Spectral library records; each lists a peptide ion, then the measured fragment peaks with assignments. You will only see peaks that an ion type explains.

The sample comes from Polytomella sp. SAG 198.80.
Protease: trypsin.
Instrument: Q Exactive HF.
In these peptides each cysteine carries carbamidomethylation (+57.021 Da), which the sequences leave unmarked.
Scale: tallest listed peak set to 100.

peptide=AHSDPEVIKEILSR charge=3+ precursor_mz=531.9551
110.071:4 imm(H)
175.118:7 y(1)
181.108:3 a(2)
209.102:12 b(2)
227.101:6 int PE
262.149:2 y(2)
326.169:8 int PEV
340.122:3 int HSD
364.720:2 y(6)-NH3++
373.229:2 y(6)++
375.234:5 y(3)
411.161:10 b(4)
429.160:6 int SDPE
439.253:3 int PEVI
488.315:24 y(4)
592.355:42 y(10)++
599.349:5 y(5)-H2O
617.359:82 y(5)
637.250:30 b(6)
693.373:8 y(12)++
736.317:22 b(7)
745.451:100 y(6)
858.536:67 y(7)
957.592:31 y(8)
Probability: 99%